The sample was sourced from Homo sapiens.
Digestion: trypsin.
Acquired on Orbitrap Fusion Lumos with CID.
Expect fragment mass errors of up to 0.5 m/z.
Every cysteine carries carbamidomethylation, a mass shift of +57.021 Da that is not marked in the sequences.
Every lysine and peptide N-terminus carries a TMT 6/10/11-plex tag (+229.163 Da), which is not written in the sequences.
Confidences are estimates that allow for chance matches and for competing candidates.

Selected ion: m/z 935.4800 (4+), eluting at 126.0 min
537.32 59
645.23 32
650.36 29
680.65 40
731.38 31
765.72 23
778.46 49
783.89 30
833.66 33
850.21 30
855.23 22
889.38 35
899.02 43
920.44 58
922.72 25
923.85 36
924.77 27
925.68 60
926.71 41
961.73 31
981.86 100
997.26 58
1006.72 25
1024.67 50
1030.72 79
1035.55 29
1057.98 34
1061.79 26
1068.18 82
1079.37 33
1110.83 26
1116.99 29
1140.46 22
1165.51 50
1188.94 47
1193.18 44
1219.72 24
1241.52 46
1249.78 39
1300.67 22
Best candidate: TKEEMIVATSQTSQYGGDLTNTFGAIQYAR
Match probability: 0.90
Modified residues: only the fixed ones
Calculated monoisotopic mass: 3737.8976 Da
Explained intensity: 37%
Bond coverage: 10 of 29
Taxon: Homo sapiens
Precursor neutral mass: 3737.891 Da
Order not shown by the fragments: T1-T9, S10-T12, S13-Q14, Y15-D18, N21-T22, G24-A25, Q27-R30
Peak annotations:
537.32 y4
650.36 y5
778.46 y7
925.68 y8
1140.46 y10
1241.52 y11
981.86 y18(2+)
731.38 b9(2+)
997.26 b14(2+)
1193.18 b18(2+)
1249.78 b19(2+)
1300.67 b20(2+)
926.71 y8 13C